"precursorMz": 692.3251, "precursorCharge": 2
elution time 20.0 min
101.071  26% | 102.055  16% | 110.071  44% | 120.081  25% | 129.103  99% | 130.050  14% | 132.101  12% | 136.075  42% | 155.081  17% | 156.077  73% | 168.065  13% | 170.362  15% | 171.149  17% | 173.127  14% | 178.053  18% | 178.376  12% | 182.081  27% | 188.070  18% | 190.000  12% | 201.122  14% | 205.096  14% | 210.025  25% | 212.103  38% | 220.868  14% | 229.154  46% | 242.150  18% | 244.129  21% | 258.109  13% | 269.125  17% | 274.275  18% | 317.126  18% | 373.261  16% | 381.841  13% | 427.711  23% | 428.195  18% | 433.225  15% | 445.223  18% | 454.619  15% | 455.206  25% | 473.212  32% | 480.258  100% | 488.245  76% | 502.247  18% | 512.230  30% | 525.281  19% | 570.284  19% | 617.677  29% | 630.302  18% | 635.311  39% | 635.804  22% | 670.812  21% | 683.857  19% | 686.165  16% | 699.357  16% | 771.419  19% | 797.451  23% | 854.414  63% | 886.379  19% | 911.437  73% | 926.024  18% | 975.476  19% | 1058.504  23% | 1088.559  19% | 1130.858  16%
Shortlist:
- GGPGGFGPGGYPGGIH	near certain, 99%
Mass error: -0.8 ppm
Share of listed intensity explained: 41%
Backbone bonds with an ion: 8 of 15
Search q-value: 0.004
Species: Homo sapiens
Neutral mass: 1382.636 Da
Cleavage: one end was not made by the enzyme
Order not shown by the fragments: P8-Y11, P12-I15
Peak annotations:
156.077	y1
480.258	y5
854.414	y9
427.711	y9++
911.437	y10
1058.504	y11
635.311	y14++
212.103	b3
269.125	b4
473.212	b6
455.206	b6-H2O
512.230	b7-H2O
886.379	b11-H2O
445.223	a6
110.071	H immonium
120.081	F immonium
136.075	Y immonium

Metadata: The sample is from Homo sapiens. Conditions of this sample: material: sperm; extract: acid-extracted protamines, gel bands of protamine 1 and 2. The enzyme used for digestion was chymotrypsin. MS used: Orbitrap Fusion Lumos.